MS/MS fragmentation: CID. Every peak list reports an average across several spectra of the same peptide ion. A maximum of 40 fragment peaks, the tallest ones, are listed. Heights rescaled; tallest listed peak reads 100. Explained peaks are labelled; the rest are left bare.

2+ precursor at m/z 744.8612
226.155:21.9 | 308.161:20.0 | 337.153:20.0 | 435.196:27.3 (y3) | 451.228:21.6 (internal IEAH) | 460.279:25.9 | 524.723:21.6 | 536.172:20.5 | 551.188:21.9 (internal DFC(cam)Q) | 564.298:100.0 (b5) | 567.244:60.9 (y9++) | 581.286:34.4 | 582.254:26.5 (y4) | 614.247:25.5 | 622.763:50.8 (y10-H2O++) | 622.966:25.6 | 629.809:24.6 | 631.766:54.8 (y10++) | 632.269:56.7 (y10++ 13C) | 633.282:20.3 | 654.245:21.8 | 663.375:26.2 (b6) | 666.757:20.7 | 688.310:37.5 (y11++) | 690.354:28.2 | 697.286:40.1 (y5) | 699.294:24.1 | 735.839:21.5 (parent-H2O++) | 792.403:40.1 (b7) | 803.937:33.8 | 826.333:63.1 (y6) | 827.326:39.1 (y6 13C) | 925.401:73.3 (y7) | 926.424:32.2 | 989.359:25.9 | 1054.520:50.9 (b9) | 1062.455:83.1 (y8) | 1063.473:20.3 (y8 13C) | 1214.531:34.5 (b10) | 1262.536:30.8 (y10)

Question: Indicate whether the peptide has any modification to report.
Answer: Yes: carbamidomethylation on C10.

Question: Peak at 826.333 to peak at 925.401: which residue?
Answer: Peak-to-peak difference 99.068; matches valine (V), residue mass 99.068.

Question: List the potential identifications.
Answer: IIEAHVEDFC(cam)QK
Match probability: 99%
Next best: nothing close

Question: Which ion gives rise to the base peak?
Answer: You are looking at b5 at m/z 564.298, which corresponds to the first 5 residues (IIEAH), charge 1+.

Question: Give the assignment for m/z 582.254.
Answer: At m/z 582.254: y4, corresponding to the last 4 residues (FCQK), charge 1+.

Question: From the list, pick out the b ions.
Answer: b5, b6, b7, b9 and b10.

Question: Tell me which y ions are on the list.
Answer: y3, y4, y5, y6, y7, y8, y9, y10 and y11.